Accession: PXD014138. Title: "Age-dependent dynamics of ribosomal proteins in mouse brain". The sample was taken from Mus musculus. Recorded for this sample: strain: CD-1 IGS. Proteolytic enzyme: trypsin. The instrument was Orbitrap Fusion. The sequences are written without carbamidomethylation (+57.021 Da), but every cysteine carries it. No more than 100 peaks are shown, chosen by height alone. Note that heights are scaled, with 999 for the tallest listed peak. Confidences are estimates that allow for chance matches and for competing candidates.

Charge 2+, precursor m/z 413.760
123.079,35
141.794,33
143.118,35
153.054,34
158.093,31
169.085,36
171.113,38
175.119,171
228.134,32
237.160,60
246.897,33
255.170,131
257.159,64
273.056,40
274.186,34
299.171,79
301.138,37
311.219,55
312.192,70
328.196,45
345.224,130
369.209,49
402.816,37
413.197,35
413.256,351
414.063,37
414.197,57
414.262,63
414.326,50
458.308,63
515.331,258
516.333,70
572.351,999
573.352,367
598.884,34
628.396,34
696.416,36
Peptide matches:
- (+27.99)-LLGGLAVR - good
Chemical formula: C37H67N11O10; Intensity explained: 72%; Bonds covered: 6 of 7; From protein: Small ribosomal subunit protein uS3 (Rps3, P62908); Protein's organism: Mus musculus; Precursor neutral mass: 825.505 Da
Peak annotations: y1 175.119, y2 274.186, y3 345.224, y4 458.308, y5 515.331, y6 572.351, b2 255.170, b3 312.192, b4 369.209, y1-NH3 158.093, y2-NH3 257.159, y3-NH3 328.196, b2-H2O 237.160, int(LG-CO) 143.118, int(LG) 171.113, int(LGG) 228.134, int(GGLA) 299.171, y5 iso1 516.333, y6 iso1 573.352